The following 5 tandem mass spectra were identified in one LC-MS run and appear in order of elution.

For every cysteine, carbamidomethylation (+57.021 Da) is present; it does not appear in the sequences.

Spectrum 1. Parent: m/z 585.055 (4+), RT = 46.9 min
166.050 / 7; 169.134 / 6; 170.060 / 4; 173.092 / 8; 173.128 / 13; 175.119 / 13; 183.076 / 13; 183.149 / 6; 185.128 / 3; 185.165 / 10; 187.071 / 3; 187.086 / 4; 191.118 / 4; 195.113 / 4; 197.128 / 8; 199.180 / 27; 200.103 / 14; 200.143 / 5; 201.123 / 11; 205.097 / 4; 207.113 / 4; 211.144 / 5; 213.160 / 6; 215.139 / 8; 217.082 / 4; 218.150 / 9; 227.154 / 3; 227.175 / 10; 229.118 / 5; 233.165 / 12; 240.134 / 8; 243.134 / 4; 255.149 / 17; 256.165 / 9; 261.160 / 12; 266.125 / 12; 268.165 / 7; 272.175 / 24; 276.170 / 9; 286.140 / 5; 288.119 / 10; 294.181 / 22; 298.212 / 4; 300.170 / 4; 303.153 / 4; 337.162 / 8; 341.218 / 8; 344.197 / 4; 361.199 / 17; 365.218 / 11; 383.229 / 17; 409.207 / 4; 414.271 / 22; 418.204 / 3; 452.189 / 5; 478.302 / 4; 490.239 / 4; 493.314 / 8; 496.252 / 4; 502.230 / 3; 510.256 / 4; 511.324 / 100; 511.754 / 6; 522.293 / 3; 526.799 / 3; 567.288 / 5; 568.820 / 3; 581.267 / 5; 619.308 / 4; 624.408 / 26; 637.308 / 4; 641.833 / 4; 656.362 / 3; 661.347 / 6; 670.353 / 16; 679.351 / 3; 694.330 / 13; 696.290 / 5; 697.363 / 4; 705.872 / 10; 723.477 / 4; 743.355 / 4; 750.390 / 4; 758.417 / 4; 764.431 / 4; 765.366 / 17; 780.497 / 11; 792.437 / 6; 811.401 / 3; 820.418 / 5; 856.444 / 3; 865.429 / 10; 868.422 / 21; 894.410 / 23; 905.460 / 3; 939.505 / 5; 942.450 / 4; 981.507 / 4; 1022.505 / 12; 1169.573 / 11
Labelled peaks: {"175.12": "y(1)", "183.08": "b(2)-NH3", "200.10": "b(2)", "361.20": "y(2)", "490.24": "y(3)", "511.75": "y(8)(2+)", "637.31": "y(4)", "641.83": "y(10)(2+)", "694.33": "y(5)", "765.37": "y(6)", "894.41": "y(7)", "905.46": "y(15)(2+)", "942.45": "b(9)", "1022.51": "y(8)", "1169.57": "y(9)"}
Interpretation: AQAEKEGLDIIFKEAGFEWR, almost certain, 99%
Elemental formula: C107H161N27O32
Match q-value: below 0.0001
Protein: 3-isopropylmalate dehydratase large subunit (leuC, B6ELJ8)
Protein's organism: Aliivibrio salmonicida

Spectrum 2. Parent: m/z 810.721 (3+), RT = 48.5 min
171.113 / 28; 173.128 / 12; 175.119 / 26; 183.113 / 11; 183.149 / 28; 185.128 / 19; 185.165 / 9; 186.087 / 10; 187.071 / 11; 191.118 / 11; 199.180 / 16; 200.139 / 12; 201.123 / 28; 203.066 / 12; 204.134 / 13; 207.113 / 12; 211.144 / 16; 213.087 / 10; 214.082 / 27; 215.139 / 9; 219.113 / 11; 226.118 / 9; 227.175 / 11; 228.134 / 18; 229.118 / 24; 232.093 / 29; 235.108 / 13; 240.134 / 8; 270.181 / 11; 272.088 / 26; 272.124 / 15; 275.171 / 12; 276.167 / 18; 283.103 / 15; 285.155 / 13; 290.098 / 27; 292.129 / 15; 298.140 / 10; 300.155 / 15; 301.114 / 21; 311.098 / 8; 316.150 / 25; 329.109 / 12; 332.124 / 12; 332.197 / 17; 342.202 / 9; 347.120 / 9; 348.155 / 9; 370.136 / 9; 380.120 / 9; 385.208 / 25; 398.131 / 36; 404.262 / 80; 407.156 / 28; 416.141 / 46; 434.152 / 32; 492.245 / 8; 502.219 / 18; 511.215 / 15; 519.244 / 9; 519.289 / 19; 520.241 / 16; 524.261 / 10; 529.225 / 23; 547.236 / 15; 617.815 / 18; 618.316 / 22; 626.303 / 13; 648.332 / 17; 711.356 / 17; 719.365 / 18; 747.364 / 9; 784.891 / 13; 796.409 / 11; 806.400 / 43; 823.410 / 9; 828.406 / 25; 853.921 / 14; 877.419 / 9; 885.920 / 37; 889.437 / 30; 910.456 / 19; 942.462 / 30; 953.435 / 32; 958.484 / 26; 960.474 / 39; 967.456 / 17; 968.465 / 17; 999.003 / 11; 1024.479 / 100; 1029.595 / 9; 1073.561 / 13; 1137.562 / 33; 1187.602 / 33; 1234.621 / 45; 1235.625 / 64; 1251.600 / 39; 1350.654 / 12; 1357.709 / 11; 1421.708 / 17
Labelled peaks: {"214.08": "b(3)-H2O", "232.09": "b(3)", "272.09": "SSD-H2O internal", "285.16": "GIN internal", "290.10": "SSD internal", "292.13": "SFG internal", "298.14": "SDL-H2O internal", "301.11": "b(4)-H2O", "316.15": "SDL internal", "342.20": "DLL internal", "347.12": "GSSD internal", "404.26": "y(3)", "407.16": "DSFG internal", "416.14": "b(5)-H2O", "434.15": "b(5)", "519.24": "a(6)", "519.29": "y(4)", "529.23": "b(6)-H2O", "547.24": "b(6)", "626.30": "y(11)(2+)", "648.33": "y(5)", "711.36": "y(13)(2+)", "719.37": "y(6)", "784.89": "y(14)(2+)", "796.41": "y(15)-CH4SO(2+)", "806.40": "y(7)", "828.41": "y(15)(2+)", "853.92": "y(16)-CH4SO(2+)", "885.92": "y(16)(2+)", "889.44": "y(8)-CH4SO", "942.46": "y(17)(2+)", "953.44": "y(8)", "960.47": "y(9)-CH4SO", "999.00": "y(18)(2+)", "1024.48": "y(9)", "1073.56": "y(10)-CH4SO", "1137.56": "y(10)", "1187.60": "y(11)-CH4SO", "1251.60": "y(11)", "1357.71": "y(13)-CH4SO", "1421.71": "y(13)"}
Interpretation: SGSSDLLDSFGINLAM(ox)SAEDTRK, almost certain, 99%
Elemental formula: C100H164N28O40S
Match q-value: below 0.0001
Protein: Anthranilate phosphoribosyltransferase (trpD, B6EJA5)
Protein's organism: Aliivibrio salmonicida
Probably co-isolated: LGVDPLGGSGIEYWR, 2+, precursor 809.91. Ions: b(2) 171.11, y(1) 175.12, b(3) 270.18, b(4) 385.21, y(3) 524.26, y(6) 823.41, y(11) 1234.62

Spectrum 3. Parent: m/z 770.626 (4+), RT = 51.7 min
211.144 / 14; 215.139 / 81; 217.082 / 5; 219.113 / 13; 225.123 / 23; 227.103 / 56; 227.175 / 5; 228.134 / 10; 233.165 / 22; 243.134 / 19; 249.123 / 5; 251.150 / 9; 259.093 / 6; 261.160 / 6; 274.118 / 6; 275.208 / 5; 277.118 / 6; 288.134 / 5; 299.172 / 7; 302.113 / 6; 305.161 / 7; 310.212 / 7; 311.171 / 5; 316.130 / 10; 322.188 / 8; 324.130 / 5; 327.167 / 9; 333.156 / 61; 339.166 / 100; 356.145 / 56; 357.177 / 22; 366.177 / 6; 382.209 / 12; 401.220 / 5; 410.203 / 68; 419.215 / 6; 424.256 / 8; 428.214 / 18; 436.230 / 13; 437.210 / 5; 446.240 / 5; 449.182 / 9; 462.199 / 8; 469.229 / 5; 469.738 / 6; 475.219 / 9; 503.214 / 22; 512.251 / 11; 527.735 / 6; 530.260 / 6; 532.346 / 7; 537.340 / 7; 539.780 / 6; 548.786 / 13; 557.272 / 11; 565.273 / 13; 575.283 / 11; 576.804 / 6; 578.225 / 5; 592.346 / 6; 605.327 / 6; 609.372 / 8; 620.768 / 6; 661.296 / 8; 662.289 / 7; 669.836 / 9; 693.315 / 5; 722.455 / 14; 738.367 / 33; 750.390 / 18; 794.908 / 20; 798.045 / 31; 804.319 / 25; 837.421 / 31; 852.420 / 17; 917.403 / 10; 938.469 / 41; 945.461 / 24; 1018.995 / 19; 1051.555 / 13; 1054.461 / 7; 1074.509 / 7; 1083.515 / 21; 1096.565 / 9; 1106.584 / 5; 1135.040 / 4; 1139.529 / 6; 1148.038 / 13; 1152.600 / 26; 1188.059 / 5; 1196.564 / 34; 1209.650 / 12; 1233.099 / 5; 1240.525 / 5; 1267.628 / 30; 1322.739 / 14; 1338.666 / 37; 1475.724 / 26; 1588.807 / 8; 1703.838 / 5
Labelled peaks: {"211.14": "IP internal", "215.14": "a(2)", "217.08": "DT internal", "219.11": "AF internal", "225.12": "b(2)-H2O", "227.10": "PE internal", "228.13": "IN internal", "233.17": "FI-CO internal", "243.13": "b(2)", "249.12": "EF-CO internal", "251.15": "IH internal", "259.09": "EE internal", "261.16": "FI internal", "274.12": "WD-CO internal", "277.12": "EF internal", "299.17": "INA internal", "302.11": "WD internal", "305.16": "y(2)-NH3", "322.19": "y(2)", "324.13": "HAD internal", "333.16": "NAF internal", "339.17": "b(3)-H2O", "356.15": "PEE internal", "357.18": "b(3)", "366.18": "DIH internal", "410.20": "b(4)-H2O", "419.22": "y(7)(2+)", "428.21": "b(4)", "436.23": "y(3)", "446.24": "INAF internal", "449.18": "FWD internal", "469.23": "IPEE internal", "469.74": "y(8)(2+)", "503.21": "PEEF internal", "557.27": "b(5)-H2O", "565.27": "y(4)", "575.28": "b(5)", "576.80": "y(10)(2+)", "578.23": "EFWD internal", "669.84": "y(12)(2+)", "738.37": "y(13)(2+)", "750.39": "y(6)", "794.91": "y(14)(2+)", "798.05": "y(20)(3+)", "804.32": "PEEFWD internal", "837.42": "y(7)", "852.42": "y(15)(2+)", "938.47": "y(8)", "945.46": "y(16)(2+)", "1019.00": "y(17)(2+)", "1051.56": "y(9)", "1074.51": "y(18)-H2O(2+)", "1083.52": "y(18)(2+)", "1139.53": "y(19)-NH3(2+)", "1148.04": "y(19)(2+)", "1152.60": "y(10)", "1188.06": "y(20)-NH3(2+)", "1196.56": "y(20)(2+)", "1267.63": "y(11)", "1338.67": "y(12)", "1475.72": "y(13)", "1588.81": "y(14)", "1703.84": "y(15)"}
Interpretation: EINAFIPEEFWDIHADTLTSGKENFR, almost certain, 99%
Elemental formula: C140H203N35O44
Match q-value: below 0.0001
Protein: DNA topoisomerase 1 (topA, B6EJI6)
Protein's organism: Aliivibrio salmonicida

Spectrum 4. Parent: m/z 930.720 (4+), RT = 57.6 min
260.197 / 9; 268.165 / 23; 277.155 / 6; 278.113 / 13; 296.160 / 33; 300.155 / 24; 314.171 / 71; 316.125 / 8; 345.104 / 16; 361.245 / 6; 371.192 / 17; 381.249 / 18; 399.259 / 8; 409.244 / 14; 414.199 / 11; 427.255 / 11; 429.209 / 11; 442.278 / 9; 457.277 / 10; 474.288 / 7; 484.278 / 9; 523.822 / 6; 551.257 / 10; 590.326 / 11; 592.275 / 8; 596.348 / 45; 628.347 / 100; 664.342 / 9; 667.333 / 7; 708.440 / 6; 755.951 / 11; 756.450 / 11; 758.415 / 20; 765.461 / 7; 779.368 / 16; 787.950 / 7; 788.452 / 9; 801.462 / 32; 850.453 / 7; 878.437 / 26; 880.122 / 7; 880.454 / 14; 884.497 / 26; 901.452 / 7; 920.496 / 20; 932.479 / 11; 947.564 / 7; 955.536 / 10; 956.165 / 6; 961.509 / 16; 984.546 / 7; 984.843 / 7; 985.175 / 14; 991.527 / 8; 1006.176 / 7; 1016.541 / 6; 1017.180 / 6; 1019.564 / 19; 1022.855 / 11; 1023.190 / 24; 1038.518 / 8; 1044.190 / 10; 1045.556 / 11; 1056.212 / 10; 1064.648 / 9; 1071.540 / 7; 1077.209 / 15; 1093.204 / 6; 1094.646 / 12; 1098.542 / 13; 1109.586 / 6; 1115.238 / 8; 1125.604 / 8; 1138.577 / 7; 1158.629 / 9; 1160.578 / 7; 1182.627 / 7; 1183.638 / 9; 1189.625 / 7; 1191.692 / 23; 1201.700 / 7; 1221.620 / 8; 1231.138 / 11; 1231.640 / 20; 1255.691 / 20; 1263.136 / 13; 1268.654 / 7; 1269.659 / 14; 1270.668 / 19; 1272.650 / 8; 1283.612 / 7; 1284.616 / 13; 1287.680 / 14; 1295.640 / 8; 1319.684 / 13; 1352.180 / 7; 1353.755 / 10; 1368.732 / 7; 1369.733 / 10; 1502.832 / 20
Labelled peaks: {"268.17": "PVA internal", "296.16": "b(3)-H2O", "314.17": "b(3)", "316.13": "NSN internal", "399.26": "a(4)", "409.24": "b(4)-H2O", "427.26": "b(4)", "429.21": "NSNI internal", "442.28": "y(4)", "596.35": "y(11)-CH4SO(2+)", "628.35": "y(11)(2+)", "801.46": "y(7)", "884.50": "y(8)-CH4SO", "901.45": "y(22)(3+)", "961.51": "y(16)(2+)", "1044.19": "y(26)(3+)", "1098.54": "y(27)(3+)", "1158.63": "y(10)", "1189.63": "y(20)-CH4SO(2+)", "1191.69": "y(11)-CH4SO", "1221.62": "y(20)(2+)", "1255.69": "y(11)"}
Interpretation: ELALYNSNIIM(ox)EYLDERFPHPPLM(ox)PVYPVAR, highly likely, 90%
Elemental formula: C171H259N41O48S2
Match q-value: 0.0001
Protein: Stringent starvation protein A (sspA, B6ELJ0)
Protein's organism: Aliivibrio salmonicida

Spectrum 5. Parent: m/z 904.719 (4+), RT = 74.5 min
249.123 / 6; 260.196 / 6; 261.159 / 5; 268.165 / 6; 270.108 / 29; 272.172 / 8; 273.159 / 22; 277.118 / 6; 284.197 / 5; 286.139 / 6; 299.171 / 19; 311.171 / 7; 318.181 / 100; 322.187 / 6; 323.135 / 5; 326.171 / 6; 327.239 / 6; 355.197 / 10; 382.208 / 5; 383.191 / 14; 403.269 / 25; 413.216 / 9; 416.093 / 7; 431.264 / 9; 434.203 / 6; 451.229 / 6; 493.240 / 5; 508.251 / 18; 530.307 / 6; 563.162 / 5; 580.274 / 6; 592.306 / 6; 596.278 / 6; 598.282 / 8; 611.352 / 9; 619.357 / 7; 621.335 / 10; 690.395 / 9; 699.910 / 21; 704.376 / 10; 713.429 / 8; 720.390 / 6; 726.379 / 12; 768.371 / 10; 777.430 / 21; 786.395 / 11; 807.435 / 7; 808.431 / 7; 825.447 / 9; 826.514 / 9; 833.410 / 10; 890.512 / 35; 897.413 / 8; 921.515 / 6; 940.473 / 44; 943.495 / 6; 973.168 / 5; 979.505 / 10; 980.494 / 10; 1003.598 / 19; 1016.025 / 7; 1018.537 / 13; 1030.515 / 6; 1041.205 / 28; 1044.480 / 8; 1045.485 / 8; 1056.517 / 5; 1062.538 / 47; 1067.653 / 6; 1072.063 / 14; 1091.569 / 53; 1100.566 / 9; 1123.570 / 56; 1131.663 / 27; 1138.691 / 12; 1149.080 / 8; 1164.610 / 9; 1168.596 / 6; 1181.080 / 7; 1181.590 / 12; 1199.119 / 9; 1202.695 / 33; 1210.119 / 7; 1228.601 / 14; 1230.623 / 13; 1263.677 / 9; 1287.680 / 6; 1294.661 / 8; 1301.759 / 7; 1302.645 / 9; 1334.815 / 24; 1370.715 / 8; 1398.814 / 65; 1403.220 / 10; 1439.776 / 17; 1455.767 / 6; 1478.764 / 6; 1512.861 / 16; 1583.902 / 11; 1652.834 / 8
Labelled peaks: {"268.17": "LPG internal", "270.11": "PGD internal", "286.14": "GDL internal", "311.17": "y(5)(2+)", "318.18": "b(3)", "383.19": "LPGD internal", "403.27": "a(4)", "431.26": "b(4)", "434.20": "y(3)-NH3", "451.23": "y(3)", "508.25": "y(4)", "530.31": "PYLR internal", "598.28": "PGDLSQ internal", "621.34": "y(5)", "704.38": "y(6)-CH4SO", "768.37": "y(6)", "833.41": "y(7)-CH4SO", "897.41": "y(7)", "1044.48": "y(8)", "1045.49": "y(8) iso1", "1062.54": "y(27)(3+)", "1091.57": "y(18)-CH4SO(2+)", "1123.57": "y(18)(2+)", "1149.08": "y(19)-CH4SO(2+)", "1164.61": "y(10)-CH4SO", "1181.08": "y(19)(2+)", "1181.59": "y(19)(2+) iso1", "1228.60": "y(10)", "1230.62": "y(20)(2+)", "1294.66": "y(21)(2+)", "1652.83": "y(14)-CH4SO"}
Interpretation: LGFLPGDLSQKVDPYLRPLYDALFEM(ox)LGFER, highly likely, 90%
Elemental formula: C169H255N39O47S
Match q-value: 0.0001
Protein: PhoH-like protein (VSAL_I0995, B6EIN7)
Protein's organism: Aliivibrio salmonicida

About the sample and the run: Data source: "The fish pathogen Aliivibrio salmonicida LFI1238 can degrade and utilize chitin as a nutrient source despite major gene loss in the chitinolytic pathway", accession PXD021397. The material is from Aliivibrio salmonicida LFI1238. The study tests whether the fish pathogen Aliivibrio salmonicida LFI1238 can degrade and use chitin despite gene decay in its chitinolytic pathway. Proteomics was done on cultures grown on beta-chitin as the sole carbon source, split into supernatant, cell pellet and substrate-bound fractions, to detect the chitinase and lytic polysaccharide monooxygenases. Experimental condition: strain: LFI1238; medium: minimal medium with 1% beta-chitin as sole carbon source; time: mid-exponential phase. The peptides come from proteins digested with trypsin. Instrument: Q Exactive; fragmentation: HCD.